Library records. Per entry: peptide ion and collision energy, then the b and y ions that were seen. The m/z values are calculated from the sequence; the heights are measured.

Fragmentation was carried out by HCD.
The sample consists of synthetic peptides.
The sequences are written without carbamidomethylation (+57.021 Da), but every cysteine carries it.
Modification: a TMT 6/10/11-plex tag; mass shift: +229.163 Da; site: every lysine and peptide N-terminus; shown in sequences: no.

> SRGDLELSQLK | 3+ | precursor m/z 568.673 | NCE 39
237.155 = 4 b2++
265.666 = 2 b3++
317.202 = 2 b1
323.180 = 100 b4++
376.276 = 72 y1
379.722 = 9 b5++
444.243 = 65 b6++
473.303 = 3 b2
489.360 = 50 y2
500.785 = 17 b7++
544.301 = 12 b8++
608.330 = 13 b9++
617.418 = 17 y3
645.352 = 11 b4
664.872 = 3 b10++
704.450 = 28 y4
758.436 = 5 b5
817.534 = 7 y5
887.478 = 13 b6
946.577 = 2 y6
1000.562 = 2 b7
1059.661 = 4 y7
1087.594 = 3 b8
1215.653 = 2 b9

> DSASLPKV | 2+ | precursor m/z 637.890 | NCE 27
345.197 = 48 b1
432.229 = 15 b2
475.344 = 2 y2
503.266 = 20 b3
572.397 = 100 y3
579.350 = 63 b7++
590.298 = 24 b4
685.481 = 10 y4
703.382 = 59 b5
772.513 = 15 y5
843.550 = 6 y6
930.582 = 16 y7

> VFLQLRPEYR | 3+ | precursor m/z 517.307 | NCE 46
175.119 = 73 y1
282.642 = 5 y4++
329.239 = 70 b1
338.182 = 81 y2
467.225 = 7 y3
476.307 = 100 b2
493.821 = 4 b6++
537.806 = 2 y8++
564.278 = 51 y4
589.391 = 37 b3
606.869 = 5 b8++
611.341 = 4 y9++
717.450 = 20 b4
830.534 = 4 b5

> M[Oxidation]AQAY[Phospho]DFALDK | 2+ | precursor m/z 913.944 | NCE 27
376.276 = 100 y1
377.206 = 21 b1
448.243 = 15 b2
491.303 = 18 y2
576.301 = 13 b3
604.387 = 13 y3
647.338 = 5 b4
675.424 = 9 y4
822.492 = 31 y5
890.368 = 3 b5
937.519 = 5 y6
1005.395 = 18 b6
1152.463 = 4 b7
1180.549 = 3 y7
1223.500 = 4 b8
1251.586 = 8 y8
1336.585 = 4 b9
1379.645 = 1 y9
1450.682 = 8 y10
1451.612 = 21 b10

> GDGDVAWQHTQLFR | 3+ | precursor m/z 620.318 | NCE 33
175.119 = 17 y1
322.187 = 7 y2
401.222 = 15 y6++
402.219 = 8 b2
435.271 = 7 y3
459.240 = 4 b3
558.291 = 5 y8++
563.330 = 16 y4
574.267 = 82 b4
593.809 = 2 y9++
598.288 = 4 b9++
643.344 = 2 y10++
648.812 = 4 b10++
664.378 = 45 y5
673.335 = 52 b5
712.841 = 4 b11++
744.373 = 100 b6
769.383 = 3 b12++
801.437 = 62 y6
929.495 = 32 y7
930.452 = 30 b7
1058.510 = 15 b8
1115.574 = 11 y8
1186.612 = 3 y9

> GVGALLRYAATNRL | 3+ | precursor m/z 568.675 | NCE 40
132.102 = 6 y1
287.192 = 11 b1
288.203 = 5 y2
386.260 = 11 b2
402.246 = 5 y3
443.282 = 26 b3
448.798 = 34 b7++
482.770 = 5 y8++
503.294 = 10 y4
514.319 = 100 b4
530.329 = 11 b8++
539.312 = 4 y9++
565.848 = 26 b9++
574.331 = 24 y5
601.366 = 27 b10++
627.403 = 80 b5
631.372 = 1 y11++
645.368 = 30 y6
651.890 = 15 b11++
659.883 = 7 y12++
708.912 = 28 b12++
709.417 = 30 y13++
740.487 = 15 b6
808.431 = 32 y7

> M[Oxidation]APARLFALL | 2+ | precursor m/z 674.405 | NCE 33
132.102 = 8 y1
245.186 = 42 y2
316.223 = 4 y3
377.206 = 47 b1
386.720 = 26 b5++
443.263 = 6 b6++
448.243 = 35 b2
516.797 = 17 b7++
552.315 = 52 b8++
608.857 = 100 b9++
616.333 = 4 b4
803.514 = 3 y7
900.567 = 47 y8
971.604 = 46 y9
1103.623 = 5 b8

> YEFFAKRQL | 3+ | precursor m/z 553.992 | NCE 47
132.102 = 8 y1
260.160 = 2 y2
387.263 = 2 y4++
393.234 = 52 b1
416.262 = 9 y3
422.782 = 2 y5++
496.316 = 2 y6++
522.276 = 100 b2
569.850 = 4 y7++
622.858 = 7 b6++
669.345 = 44 b3
816.413 = 18 b4
844.557 = 2 y5
887.450 = 9 b5
991.625 = 2 y6
1138.693 = 2 y7
1267.736 = 1 y8

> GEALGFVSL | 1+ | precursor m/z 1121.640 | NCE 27
287.192 = 4 b1
416.234 = 19 b2
487.271 = 28 b3
600.355 = 55 b4
657.377 = 35 b5
804.445 = 82 b6
903.514 = 100 b7
990.546 = 33 b8

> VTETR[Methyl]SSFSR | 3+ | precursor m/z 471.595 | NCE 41
175.119 = 100 y1
262.151 = 17 y2
329.239 = 45 b1
409.219 = 21 y3
427.728 = 95 y7++
430.286 = 50 b2
496.251 = 36 y4
502.782 = 19 b7++
542.773 = 21 y9++
559.329 = 74 b3
576.317 = 12 b8++
583.283 = 81 y5
619.833 = 29 b9++
660.377 = 17 b4